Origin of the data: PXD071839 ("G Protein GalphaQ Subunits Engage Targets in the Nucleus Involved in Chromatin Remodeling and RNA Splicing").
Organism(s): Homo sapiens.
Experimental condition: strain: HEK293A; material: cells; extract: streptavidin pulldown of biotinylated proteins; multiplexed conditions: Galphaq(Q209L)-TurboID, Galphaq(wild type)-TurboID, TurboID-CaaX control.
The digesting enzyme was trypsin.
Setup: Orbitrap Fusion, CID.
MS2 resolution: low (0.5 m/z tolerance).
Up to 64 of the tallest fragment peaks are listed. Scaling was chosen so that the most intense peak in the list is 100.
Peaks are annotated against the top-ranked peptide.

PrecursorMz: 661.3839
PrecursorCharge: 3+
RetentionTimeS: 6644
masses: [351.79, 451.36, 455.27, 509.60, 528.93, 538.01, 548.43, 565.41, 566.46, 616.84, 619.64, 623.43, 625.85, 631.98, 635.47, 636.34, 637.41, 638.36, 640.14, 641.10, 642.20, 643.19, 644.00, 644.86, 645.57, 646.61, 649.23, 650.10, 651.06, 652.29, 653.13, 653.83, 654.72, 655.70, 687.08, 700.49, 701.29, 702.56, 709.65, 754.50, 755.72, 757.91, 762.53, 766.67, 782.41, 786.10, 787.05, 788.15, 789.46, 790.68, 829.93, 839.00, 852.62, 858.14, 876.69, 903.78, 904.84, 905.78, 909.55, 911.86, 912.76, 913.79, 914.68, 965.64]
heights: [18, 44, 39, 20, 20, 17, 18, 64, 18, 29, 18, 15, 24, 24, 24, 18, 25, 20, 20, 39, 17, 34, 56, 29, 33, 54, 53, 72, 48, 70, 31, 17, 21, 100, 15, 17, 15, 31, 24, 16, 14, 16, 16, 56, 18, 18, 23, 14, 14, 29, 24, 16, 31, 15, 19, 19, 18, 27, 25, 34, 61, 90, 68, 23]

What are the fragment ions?
y1 +K(+304.21) 451.36, y2 +N 565.41, y3 +H 702.56, y4 +S 789.46, y6 2+ +NN 509.60, b5 852.62, b6 +I 965.64, b9 2+ +NNS 641.10, b10 2+ +H 709.65, b11 2+ +N 766.67, y2-NH3 548.43, precursor-H2O 3+ 655.70, y2 M+1 566.46

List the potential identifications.
(+304.21)-TLFSVINNSHNK(+304.21), almost certain

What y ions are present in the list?
y1, y2, y3, y4 and y6.

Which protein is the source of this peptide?
Sister chromatid cohesion protein PDS5 homolog A (PDS5A, Q29RF7), residues 170 to 181.